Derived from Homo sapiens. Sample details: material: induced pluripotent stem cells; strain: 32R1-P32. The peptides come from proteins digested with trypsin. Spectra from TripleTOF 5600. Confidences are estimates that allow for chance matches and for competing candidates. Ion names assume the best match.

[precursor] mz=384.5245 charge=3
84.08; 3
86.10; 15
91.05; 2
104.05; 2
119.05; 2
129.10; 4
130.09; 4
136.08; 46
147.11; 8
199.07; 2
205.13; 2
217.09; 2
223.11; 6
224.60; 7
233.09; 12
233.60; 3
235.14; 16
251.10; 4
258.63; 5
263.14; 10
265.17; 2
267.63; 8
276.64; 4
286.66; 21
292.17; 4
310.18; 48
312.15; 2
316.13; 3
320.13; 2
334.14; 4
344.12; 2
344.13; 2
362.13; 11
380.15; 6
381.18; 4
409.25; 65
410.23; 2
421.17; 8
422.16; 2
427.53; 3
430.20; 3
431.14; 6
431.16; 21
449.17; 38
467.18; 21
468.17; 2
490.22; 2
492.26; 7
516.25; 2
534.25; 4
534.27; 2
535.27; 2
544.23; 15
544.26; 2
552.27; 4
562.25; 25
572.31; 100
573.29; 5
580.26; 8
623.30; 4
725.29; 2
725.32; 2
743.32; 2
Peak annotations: 572.31 y4, 409.25 y3, 310.18 y2, 136.08 Y immonium, 449.17 b4-H2O, 562.25 b5-H2O, 286.66 y4 2+, 467.18 b4, 235.14 internal YV-CO, 86.10 L/I immonium, 233.09 internal SY-H2O, 362.13 b3-H2O, 263.14 internal YV, 580.26 b5, 147.11 y1, 223.11 internal SY-CO, 380.15 b3, 292.17 y2-H2O, 251.10 internal SY, 552.27 a5, 130.09 y1-NH3, 129.10 y1-H2O, 84.08 K-NH3 immonium, 205.13 y3 2+, 199.07 b2-H2O, 743.32 b6, 725.32 b6-H2O, 217.09 b2
Peptide call: ESYSIYVYK
Conf.: 99%
Chemical formula: C55H78N10O17
Backbone bonds with an ion: 7 of 8
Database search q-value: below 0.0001
Stretches of unproven order: E1-S2